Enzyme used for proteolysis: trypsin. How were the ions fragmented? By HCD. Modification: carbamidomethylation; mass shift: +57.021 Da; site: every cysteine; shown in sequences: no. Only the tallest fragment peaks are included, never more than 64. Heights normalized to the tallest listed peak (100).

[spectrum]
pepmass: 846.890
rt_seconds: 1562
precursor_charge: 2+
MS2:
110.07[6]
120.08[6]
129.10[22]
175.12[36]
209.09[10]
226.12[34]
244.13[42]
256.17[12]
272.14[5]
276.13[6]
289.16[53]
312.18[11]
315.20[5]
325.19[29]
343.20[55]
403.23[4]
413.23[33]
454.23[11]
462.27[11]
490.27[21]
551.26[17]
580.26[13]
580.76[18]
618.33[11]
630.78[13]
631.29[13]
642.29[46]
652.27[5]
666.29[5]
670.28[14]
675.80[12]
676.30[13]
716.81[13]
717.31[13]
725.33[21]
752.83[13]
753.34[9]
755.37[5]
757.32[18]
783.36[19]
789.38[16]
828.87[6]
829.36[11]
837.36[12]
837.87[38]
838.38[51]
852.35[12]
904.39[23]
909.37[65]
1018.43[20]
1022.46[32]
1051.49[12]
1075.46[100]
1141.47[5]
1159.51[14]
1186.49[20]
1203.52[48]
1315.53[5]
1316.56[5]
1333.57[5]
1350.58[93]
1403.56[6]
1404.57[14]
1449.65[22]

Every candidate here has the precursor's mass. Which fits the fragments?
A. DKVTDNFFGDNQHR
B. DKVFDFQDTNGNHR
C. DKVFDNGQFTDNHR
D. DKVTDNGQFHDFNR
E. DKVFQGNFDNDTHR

E, namely DKVFQGNFDNDTHR. Number of matched b and y ions: 9 for A, 11 for B, 13 for C, 10 for D and 18 for E.

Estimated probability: 99%
Interpreted peaks:
- 110.07: immonium H
- 120.08: immonium F
- 175.12: y1
- 226.12: b2-H2O
- 244.13: b2
- 276.13: internal FQ
- 312.18: y2
- 315.20: a3
- 325.19: b3-H2O
- 343.20: b3
- 413.23: y3
- 462.27: a4
- 490.27: b4
- 618.33: b5
- 642.29: y5
- 675.80: y11++
- 676.30: y11++ iso1
- 716.81: y12-NH3++
- 717.31: y12-NH3++ iso1
- 725.33: y12++
- 757.32: y6
- 838.38: parent-NH3++
- 904.39: y7
- 1018.43: y8
- 1051.49: b9
- 1075.46: y9
- 1186.49: y10-NH3
- 1203.52: y10
- 1333.57: y11-NH3
- 1350.58: y11
- 1449.65: y12